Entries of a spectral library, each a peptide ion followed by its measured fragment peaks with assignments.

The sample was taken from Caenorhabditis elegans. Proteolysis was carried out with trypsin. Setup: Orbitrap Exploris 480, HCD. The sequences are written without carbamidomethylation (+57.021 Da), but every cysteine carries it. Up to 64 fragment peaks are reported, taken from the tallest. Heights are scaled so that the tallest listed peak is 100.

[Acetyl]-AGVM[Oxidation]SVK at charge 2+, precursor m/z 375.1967
m=120.080;h=73
m=129.065;h=8
m=129.102;h=79 = y(1)-H2O
m=130.085;h=18 = y(1)-NH3
m=131.081;h=33
m=136.075;h=15
m=147.112;h=37 = y(1)
m=153.065;h=7 = b(2)-H2O
m=156.592;h=7
m=157.096;h=12
m=158.091;h=9
m=159.076;h=18
m=169.060;h=9
m=169.133;h=65
m=171.076;h=8 = b(2)
m=173.128;h=53
m=175.118;h=69
m=186.087;h=9
m=187.108;h=8
m=187.143;h=100
m=197.127;h=44
m=201.122;h=13
m=207.112;h=8
m=213.134;h=9
m=215.138;h=16
m=219.148;h=68
m=246.182;h=10 = y(2)
m=247.144;h=17
m=258.155;h=22
m=270.143;h=7 = b(3)
m=288.202;h=18
m=290.158;h=10 = y(5)^2+
m=292.697;h=15
m=294.145;h=7
m=301.183;h=7
m=304.132;h=10
m=312.177;h=9
m=319.652;h=8
m=322.150;h=8
m=322.188;h=72
m=329.191;h=9
m=333.212;h=9 = y(3)
m=366.195;h=12
m=366.703;h=9
m=411.242;h=13
m=416.245;h=16 = y(4)-CH4SO
m=425.261;h=26
m=435.270;h=11
m=437.207;h=16
m=444.231;h=7
m=472.249;h=31
m=480.246;h=46 = y(4)
m=508.250;h=15
m=524.326;h=20
m=536.249;h=38
m=552.236;h=35
m=572.338;h=45 = y(6)-CH4SO
m=579.309;h=7 = y(5)
m=584.384;h=47
m=623.397;h=9
m=636.334;h=69 = y(6)
m=649.337;h=11
m=665.321;h=21
m=780.506;h=16
Certainty: 0.99